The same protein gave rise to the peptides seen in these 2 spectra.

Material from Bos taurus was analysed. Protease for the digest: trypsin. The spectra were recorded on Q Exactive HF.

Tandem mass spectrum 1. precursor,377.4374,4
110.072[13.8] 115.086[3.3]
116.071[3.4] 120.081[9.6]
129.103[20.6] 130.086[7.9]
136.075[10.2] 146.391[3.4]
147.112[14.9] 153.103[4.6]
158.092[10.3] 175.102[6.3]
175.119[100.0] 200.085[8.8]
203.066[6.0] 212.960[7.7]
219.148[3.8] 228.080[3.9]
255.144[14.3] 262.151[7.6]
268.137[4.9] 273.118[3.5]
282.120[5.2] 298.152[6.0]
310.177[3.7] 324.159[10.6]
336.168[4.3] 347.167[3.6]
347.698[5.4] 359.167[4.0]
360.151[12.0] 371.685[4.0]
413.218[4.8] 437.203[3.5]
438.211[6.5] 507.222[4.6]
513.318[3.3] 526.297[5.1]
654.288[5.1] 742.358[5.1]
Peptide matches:
1. SGHVGVPMAC[Propionamide]NHVK (0.99)
Peak identities:
110.072[13.8] [Imm-H] 115.086[3.3] [unknown]
116.071[3.4] [unknown] 120.081[9.6] [unknown]
129.103[20.6] [y_1-H2O] 130.086[7.9] [y_1-NH3]
136.075[10.2] [unknown] 146.391[3.4] [unknown]
147.112[14.9] [y_1] 153.103[4.6] [unknown]
158.092[10.3] [unknown] 175.102[6.3] [unknown]
175.119[100.0] [unknown] 200.085[8.8] [unknown]
203.066[6.0] [unknown] 212.960[7.7] [unknown]
219.148[3.8] [unknown] 228.080[3.9] [unknown]
255.144[14.3] [unknown] 262.151[7.6] [unknown]
268.137[4.9] [unknown] 273.118[3.5] [unknown]
282.120[5.2] [b_3] 298.152[6.0] [unknown]
310.177[3.7] [unknown] 324.159[10.6] [y_8^3]
336.168[4.3] [y_5^2] 347.167[3.6] [unknown]
347.698[5.4] [unknown] 359.167[4.0] [unknown]
360.151[12.0] [unknown] 371.685[4.0] [y_6^2]
413.218[4.8] [unknown] 437.203[3.5] [y_7^2]
438.211[6.5] [b_5] 507.222[4.6] [unknown]
513.318[3.3] [unknown] 526.297[5.1] [unknown]
654.288[5.1] [unknown] 742.358[5.1] [y_6]

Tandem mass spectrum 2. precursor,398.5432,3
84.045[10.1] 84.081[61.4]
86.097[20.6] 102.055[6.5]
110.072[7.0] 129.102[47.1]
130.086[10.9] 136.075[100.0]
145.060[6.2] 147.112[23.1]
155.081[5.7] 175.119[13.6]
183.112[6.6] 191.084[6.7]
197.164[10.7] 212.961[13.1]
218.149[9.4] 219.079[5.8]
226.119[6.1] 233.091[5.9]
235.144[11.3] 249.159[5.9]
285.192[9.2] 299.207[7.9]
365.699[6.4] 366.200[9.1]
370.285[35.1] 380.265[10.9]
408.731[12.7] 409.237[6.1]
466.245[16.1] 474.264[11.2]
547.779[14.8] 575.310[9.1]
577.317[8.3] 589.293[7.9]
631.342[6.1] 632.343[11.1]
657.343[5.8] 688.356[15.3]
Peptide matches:
1. VYDKVQNEAK (0.99)
Peak identities:
84.045[10.1] [Imm-E-H2O] 84.081[61.4] [Imm-K-NH3]
86.097[20.6] [unknown] 102.055[6.5] [Imm-E]
110.072[7.0] [unknown] 129.102[47.1] [y_1-H2O]
130.086[10.9] [y_1-NH3] 136.075[100.0] [Imm-Y]
145.060[6.2] [unknown] 147.112[23.1] [y_1]
155.081[5.7] [unknown] 175.119[13.6] [unknown]
183.112[6.6] [unknown] 191.084[6.7] [unknown]
197.164[10.7] [unknown] 212.961[13.1] [unknown]
218.149[9.4] [y_2] 219.079[5.8] [unknown]
226.119[6.1] [unknown] 233.091[5.9] [unknown]
235.144[11.3] [a_2] 249.159[5.9] [unknown]
285.192[9.2] [unknown] 299.207[7.9] [unknown]
365.699[6.4] [unknown] 366.200[9.1] [unknown]
370.285[35.1] [unknown] 380.265[10.9] [unknown]
408.731[12.7] [y_7^2] 409.237[6.1] [unknown]
466.245[16.1] [y_8^2] 474.264[11.2] [unknown]
547.779[14.8] [y_9^2] 575.310[9.1] [unknown]
577.317[8.3] [unknown] 589.293[7.9] [y_5]
631.342[6.1] [unknown] 632.343[11.1] [unknown]
657.343[5.8] [unknown] 688.356[15.3] [y_6]

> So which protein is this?
Long-chain-fatty-acid--CoA ligase (ACSL5, A0AAA9U1A1).

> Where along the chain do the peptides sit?
VYDKVQNEAK (391-400), SGHVGVPMACNHVK (495-508).

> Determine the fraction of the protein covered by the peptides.
3% coverage, from 24 of 716 residues.